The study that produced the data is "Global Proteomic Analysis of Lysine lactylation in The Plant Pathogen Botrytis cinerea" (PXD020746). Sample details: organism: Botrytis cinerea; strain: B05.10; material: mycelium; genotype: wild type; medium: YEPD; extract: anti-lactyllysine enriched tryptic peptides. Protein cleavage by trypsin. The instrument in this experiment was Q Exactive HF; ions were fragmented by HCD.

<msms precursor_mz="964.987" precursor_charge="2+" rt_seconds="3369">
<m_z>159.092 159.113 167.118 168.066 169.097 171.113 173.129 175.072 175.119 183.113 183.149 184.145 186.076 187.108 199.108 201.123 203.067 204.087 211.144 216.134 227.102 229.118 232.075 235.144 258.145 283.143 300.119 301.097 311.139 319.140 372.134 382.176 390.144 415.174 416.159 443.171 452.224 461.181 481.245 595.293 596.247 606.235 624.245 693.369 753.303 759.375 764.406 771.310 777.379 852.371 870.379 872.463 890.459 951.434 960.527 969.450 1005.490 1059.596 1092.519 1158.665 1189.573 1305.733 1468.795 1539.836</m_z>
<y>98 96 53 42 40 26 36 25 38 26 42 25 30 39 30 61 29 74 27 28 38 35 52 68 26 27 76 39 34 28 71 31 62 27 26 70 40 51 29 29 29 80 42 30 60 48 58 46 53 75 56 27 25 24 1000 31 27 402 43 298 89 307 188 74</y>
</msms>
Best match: AC[Carbamidomethyl]GTAYFVVPVAQINYR
Match confidence: 0.99
Modified residues: carbamidomethylation on C2; Chemical formula: C88H133N23O24S; Intensity explained: 69%; Backbone bonds with an ion: 11 of 16; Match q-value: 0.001; Observed mass: 1927.959 Da; Peptide ends: one end was not made by the enzyme
Fragment annotation:
- 171.11: int(VA)
- 175.12: y1
- 232.08: b2
- 283.14: int(YF-CO)
- 311.14: int(YF)
- 372.13: b4-H2O
- 382.18: int(AYF)
- 390.14: b4
- 443.17: b5-H2O
- 452.22: y3
- 461.18: b5
- 481.25: int(AYFV)
- 596.25: a6
- 606.24: b6-H2O
- 624.25: b6
- 693.37: y5
- 753.30: b7-H2O
- 764.41: y6
- 771.31: b7
- 852.37: b8-H2O
- 870.38: b8
- 951.43: b9-H2O
- 960.53: y8
- 969.45: b9
- 1059.60: y9
- 1158.67: y10
- 1305.73: y11
- 1468.80: y12
- 1539.84: y13